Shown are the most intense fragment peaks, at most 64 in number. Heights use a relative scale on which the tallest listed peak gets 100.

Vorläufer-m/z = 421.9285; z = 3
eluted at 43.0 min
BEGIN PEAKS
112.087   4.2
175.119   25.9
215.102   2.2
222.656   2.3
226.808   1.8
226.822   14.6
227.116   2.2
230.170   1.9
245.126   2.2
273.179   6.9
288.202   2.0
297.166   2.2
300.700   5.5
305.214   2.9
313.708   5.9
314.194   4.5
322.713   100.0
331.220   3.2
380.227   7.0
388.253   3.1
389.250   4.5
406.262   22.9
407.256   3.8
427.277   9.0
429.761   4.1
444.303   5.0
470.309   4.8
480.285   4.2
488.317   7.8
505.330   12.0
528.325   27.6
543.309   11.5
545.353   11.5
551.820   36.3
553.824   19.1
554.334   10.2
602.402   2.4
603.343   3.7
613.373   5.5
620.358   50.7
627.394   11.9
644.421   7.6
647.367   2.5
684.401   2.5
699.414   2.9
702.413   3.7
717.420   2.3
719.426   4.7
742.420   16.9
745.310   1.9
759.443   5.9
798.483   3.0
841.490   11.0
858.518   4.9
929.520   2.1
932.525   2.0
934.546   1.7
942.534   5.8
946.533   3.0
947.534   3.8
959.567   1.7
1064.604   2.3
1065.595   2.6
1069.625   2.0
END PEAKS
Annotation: 175.119 y1 +R | 331.220 y2 +R | 444.303 y3 +I | 222.656 y3^2 | 545.353 y4 +T | 273.179 y4^2 | 644.421 y5 +V | 322.713 y5^2 | 759.443 y6 +D | 380.227 y6^2 | 858.518 y7 +V | 429.761 y7^2 | 406.262 b1 +[TMTpro]-T | 505.330 b2 +V | 620.358 b3 +D | 719.426 b4 +V | 314.194 y2-NH3 | 427.277 y3-NH3 | 528.325 y4-NH3 | 627.394 y5-NH3 | 313.708 y5-H2O^2 | 742.420 y6-NH3 | 841.490 y7-NH3 | 215.102 internal-VD | 470.309 internal-VTIR | 112.087 immonium R-NH3 | 305.214 intact tag
Best match: [TMTpro]-TVDVTIRR
Certainty: 99%
Molecular formula: C48[13C]7H99N15[15N]2O16; Calculated mass: 1262.7631 Da; Mass error: +0.4 ppm

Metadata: Proteolysis was carried out with trypsin. Spectrometer: Orbitrap Fusion Lumos.